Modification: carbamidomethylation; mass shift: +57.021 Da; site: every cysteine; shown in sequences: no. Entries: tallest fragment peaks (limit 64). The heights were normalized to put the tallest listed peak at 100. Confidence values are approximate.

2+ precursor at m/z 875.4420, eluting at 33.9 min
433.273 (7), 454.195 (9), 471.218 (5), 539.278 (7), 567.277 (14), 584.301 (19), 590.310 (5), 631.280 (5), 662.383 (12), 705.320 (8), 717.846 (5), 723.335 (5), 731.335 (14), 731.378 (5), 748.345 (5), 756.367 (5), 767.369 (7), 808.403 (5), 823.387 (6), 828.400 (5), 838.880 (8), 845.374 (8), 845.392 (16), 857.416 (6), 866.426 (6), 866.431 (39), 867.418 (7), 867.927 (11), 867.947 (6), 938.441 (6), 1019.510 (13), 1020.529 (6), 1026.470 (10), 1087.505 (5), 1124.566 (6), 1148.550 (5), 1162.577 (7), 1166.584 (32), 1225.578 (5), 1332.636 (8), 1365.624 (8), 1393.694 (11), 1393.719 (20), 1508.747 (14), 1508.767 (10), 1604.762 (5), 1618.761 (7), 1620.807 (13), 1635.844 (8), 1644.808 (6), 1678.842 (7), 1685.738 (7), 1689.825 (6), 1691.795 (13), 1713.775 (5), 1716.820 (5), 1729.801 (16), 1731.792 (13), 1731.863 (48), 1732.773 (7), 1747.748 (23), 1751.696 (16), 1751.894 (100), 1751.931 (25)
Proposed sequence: AGLDNLFNQDQTSAKK - very strong
Formula: C74H120N22O27; Precursor mass error: +0.1 ppm; Matched intensity: 28%; Protein: DUF4835 family protein (D1632_01270, A0A3M7LD17); Residues: 216-231; Species: Chryseobacterium nematophagum
Peak annotations:
m/z 433.27: y4+
m/z 662.38: y6+
m/z 1019.51: y9+
m/z 1166.58: y10+
m/z 1393.72: y12+
m/z 1508.75: y13+
m/z 1678.84: y15+
m/z 471.22: b5+
m/z 584.30: b6+
m/z 731.38: b7+
m/z 1148.55: y10-H2O+
m/z 1604.76: y14-NH3+
m/z 454.20: b5-NH3+
m/z 567.28: b6-NH3+
m/z 828.40: b8-NH3+
m/z 866.43: p-H2O++

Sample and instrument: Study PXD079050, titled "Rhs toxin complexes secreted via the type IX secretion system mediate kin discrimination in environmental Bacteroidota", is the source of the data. The sample analysed here came from Chryseobacterium nematophagum. Sample details: material: culture supernatant (secreted proteins); genotype: wild type; time: overnight culture; extract: TCA precipitation. The digest was prepared with trypsin. Acquired on timsTOF HT.